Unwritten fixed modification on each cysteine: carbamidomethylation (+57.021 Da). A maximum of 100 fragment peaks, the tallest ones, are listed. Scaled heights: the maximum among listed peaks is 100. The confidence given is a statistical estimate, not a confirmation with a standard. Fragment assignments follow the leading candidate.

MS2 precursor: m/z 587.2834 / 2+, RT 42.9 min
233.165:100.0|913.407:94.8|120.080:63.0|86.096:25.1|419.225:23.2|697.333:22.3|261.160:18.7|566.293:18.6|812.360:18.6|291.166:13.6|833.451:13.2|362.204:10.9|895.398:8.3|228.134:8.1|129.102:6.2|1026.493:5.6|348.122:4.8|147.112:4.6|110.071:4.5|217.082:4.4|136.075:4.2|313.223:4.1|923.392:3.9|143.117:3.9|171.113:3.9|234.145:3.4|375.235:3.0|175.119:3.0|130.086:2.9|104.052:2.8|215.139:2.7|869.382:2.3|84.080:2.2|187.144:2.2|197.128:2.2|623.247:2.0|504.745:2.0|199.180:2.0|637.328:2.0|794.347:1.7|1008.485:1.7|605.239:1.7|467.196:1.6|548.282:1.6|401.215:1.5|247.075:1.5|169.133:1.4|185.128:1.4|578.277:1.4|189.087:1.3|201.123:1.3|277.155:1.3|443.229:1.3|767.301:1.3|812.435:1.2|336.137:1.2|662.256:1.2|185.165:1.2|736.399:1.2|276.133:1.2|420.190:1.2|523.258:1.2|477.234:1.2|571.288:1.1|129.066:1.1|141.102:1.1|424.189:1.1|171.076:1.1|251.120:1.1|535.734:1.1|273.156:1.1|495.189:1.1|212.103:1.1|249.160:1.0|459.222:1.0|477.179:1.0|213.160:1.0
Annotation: a2 233.165; y9 913.407; F immonium 120.080; L/I immonium 86.096; y5 419.225; y7 697.333; b2 261.160; y6 566.293; b7 812.360; y3 291.166; b3 362.204; y9-H2O 895.398; y1-H2O 129.102; y10 1026.493; internal TDM 348.122; y1 147.112; internal TD 217.082; y2 234.145; y1-NH3 130.086; M immonium 104.052; internal IT 215.139; K-NH3 immonium 84.080; internal IT-CO 187.144; internal IT-H2O 197.128; y10-H2O++ 504.745; b7-H2O 794.347; y10-H2O 1008.485; y6-H2O 548.282; y5-H2O 401.215; internal DM 247.075; p-H2O++ 578.277; internal TD-CO 189.087; internal MFG 336.137; internal FGA 276.133; b4 477.234; internal GA 129.066; y3-H2O 273.156; internal TDMF 495.189; b4-H2O 459.222
Likeliest peptide: FITDMFGAGSK [99%]
Calculated monoisotopic mass: 1172.5536 Da | Precursor mass error: -1.1 ppm | Share of listed intensity explained: 84% | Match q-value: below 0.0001

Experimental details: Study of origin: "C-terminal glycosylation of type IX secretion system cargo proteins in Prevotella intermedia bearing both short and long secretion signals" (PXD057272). Source species: Prevotella intermedia ATCC 25611 = DSM 20706. Protein digestion was performed with trypsin. Analysis was carried out on Orbitrap Fusion Lumos.